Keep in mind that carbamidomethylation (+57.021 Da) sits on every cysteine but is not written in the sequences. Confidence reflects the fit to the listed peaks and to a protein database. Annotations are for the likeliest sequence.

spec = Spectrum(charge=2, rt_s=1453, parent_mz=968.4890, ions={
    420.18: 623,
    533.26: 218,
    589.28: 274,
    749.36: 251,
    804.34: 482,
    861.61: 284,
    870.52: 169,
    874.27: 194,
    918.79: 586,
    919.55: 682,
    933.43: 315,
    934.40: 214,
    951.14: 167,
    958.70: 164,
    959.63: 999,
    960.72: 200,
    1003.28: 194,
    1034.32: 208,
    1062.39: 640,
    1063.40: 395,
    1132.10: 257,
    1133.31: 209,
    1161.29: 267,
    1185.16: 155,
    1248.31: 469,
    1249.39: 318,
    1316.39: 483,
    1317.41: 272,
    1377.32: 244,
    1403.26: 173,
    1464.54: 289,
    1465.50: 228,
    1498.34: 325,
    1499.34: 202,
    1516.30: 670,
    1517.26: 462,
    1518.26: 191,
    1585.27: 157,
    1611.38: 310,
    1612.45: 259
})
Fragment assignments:
420.18	y3+
533.26	y4+
804.34	y7+
870.52	y15++
874.27	b8+
918.79	y16++
933.43	y8+
934.40	y8+ 13C
1003.28	b9+
1062.39	y9+
1063.40	y9+ 13C
1132.10	b10+
1161.29	y10+
1248.31	y11+
1249.39	y11+ 13C
1377.32	y12+
1403.26	b13+
1464.54	y13+
1465.50	y13+ 13C
1516.30	b14+
1517.26	b14+ 13C
1611.38	y14+
1612.45	y14+ 13C
Hits: {"VPQFSESVEEGTLISWK": "99%"}
Modified residues: none; Theoretical neutral mass: 1934.9626 Da; Bond coverage: 12 of 16; Residues the ladder does not order: G11-L13, S15-K17

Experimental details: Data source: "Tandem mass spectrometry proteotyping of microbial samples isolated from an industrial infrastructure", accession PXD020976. Digestion protease: trypsin. Run on LTQ Orbitrap. Fragments were measured at unit resolution, so match them within 0.5 m/z.